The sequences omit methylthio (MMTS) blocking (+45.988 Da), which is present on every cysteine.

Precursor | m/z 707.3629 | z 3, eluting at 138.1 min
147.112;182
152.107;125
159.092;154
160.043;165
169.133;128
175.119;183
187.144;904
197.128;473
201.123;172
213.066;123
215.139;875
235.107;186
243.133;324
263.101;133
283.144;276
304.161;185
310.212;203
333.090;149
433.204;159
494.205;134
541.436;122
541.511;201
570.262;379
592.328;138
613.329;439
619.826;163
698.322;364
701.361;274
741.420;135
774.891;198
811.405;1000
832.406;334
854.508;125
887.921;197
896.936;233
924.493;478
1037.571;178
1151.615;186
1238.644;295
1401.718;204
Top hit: LTLEN(+0.98)FYSNLILQHEER, 98%
Modified residues: deamidation on N5; Molecular formula: C95H146N24O31; Calculated monoisotopic mass: 2119.0586 Da; Precursor mass error: +3.9 ppm; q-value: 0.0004
Ion assignments: 811.405 = y6, 187.144 = a2, 215.139 = b2, 924.493 = y7, 197.128 = b2-18, 570.262 = y4, 698.322 = y5, 832.406 = y13^2, 243.133 = int. LE, 1238.644 = y10, 701.361 = y11^2, 896.936 = y14^2, 1401.718 = y11, 310.212 = b3-18, 774.891 = y12^2, 887.921 = y14-18^2, 235.107 = int. N(+0.98)F-28, 1151.615 = y9, 304.161 = y2, 175.119 = y1, 1037.571 = y8, 619.826 = y10^2, 433.204 = y3, 263.101 = int. N(+0.98)F

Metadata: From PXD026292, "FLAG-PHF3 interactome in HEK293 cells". The origin of the sample is Homo sapiens. Recorded for this sample: strain: HEK293T; material: cells (anti-FLAG immunoprecipitate); time: 48 h after transfection; extract: glycine eluate, trypsin digest. Proteins were digested with trypsin. Instrument: Q Exactive, HCD.